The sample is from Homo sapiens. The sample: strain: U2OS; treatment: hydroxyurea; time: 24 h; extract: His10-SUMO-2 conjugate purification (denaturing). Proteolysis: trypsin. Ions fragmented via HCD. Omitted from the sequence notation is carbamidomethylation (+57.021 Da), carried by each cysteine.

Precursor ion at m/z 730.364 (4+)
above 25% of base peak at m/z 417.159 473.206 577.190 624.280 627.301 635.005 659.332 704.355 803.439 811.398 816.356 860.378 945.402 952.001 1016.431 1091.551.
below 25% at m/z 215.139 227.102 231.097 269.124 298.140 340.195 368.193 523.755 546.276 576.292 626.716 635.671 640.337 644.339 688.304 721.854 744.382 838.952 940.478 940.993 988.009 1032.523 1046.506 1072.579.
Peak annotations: 298.140 is internal EAP, 473.206 is b8++, 635.005 is y17+++, 688.304 is b6, 744.382 is y20+++, 803.439 is y14++, 816.356 is b7, 838.952 is y15++, 945.402 is b8, 952.001 is y17++, 1016.431 is b9
Sequences that fit: {"(+43.01)-TRQDGSQEAPEAPLSSELEPFHPKPK": 0.60}
Measured neutral mass: 2917.427 Da